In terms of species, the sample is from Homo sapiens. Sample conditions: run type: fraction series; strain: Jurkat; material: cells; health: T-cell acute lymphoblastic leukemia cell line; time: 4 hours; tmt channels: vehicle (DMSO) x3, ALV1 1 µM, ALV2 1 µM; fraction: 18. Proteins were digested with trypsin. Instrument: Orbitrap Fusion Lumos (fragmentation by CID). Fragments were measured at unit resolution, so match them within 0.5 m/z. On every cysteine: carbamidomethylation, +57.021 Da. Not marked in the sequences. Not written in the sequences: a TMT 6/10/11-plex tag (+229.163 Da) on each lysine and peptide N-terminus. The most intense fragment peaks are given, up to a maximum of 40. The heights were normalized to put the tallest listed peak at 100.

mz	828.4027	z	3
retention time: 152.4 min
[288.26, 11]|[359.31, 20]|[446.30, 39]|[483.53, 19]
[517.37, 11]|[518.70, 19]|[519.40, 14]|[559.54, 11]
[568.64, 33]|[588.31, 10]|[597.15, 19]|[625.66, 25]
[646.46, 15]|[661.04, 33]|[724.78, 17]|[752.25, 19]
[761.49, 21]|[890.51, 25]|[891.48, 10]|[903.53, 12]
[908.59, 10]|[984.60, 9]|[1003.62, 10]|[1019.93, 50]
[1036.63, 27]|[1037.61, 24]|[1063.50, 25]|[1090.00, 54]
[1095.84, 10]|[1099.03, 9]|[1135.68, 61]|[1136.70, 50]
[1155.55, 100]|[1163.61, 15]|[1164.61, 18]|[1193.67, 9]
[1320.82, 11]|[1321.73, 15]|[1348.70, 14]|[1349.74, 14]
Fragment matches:
mz,ion
288.26,y2
359.31,y3
446.30,y4
517.37,y5
646.46,y6
761.49,y7
890.51,y8
1003.62,y9
1163.61,y10
1348.70,y13
724.78,y14^2+
908.59,b6
1036.63,b8
1135.68,b9
568.64,b9^2+
625.66,b11^2+
1320.82,b12
661.04,b12^2+
1019.93,b18^2+
891.48,y8 M+1
1136.70,b9 M+1
1349.74,y13 M+1
Proposed sequence: AYTDDLGAVGGACLEDEASALR
Estimated probability: 0.99
Mods: only the fixed ones; Calculated monoisotopic mass: 2482.1849 Da; Bond coverage: 13 of 21; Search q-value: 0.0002; Protein: WD repeat domain phosphoinositide-interacting protein 2 (WIPI2, Q9Y4P8); Organism: Homo sapiens